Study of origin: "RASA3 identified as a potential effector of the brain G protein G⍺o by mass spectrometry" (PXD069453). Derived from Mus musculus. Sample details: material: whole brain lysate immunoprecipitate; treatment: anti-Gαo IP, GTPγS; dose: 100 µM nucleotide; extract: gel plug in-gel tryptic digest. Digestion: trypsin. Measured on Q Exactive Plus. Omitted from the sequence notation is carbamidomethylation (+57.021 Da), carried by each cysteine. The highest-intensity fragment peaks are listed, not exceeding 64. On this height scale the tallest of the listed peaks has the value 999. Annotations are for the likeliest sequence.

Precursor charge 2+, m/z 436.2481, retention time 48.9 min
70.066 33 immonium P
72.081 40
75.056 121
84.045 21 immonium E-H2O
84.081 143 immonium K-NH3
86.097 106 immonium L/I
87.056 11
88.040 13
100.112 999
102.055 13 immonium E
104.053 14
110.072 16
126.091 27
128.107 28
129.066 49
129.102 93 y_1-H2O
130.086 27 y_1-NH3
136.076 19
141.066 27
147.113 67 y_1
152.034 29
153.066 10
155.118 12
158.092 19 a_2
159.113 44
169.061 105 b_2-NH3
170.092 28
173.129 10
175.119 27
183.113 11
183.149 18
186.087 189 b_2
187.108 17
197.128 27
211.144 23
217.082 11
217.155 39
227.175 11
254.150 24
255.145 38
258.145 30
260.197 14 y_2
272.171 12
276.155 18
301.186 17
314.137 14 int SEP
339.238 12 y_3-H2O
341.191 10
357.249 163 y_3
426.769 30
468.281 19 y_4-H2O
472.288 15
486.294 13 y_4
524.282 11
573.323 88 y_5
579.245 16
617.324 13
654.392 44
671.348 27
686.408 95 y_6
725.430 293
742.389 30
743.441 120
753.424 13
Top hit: GQISEPLK
How sure: 0.99
Theoretical neutral mass: 870.4811 Da
Matched intensity: 34%
Bond coverage: 6 of 7
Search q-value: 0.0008
Protein match: Hexokinase-1 (Hk1, P17710)
Protein positions: 826-833
Species: Mus musculus
Observed mass: 870.482 Da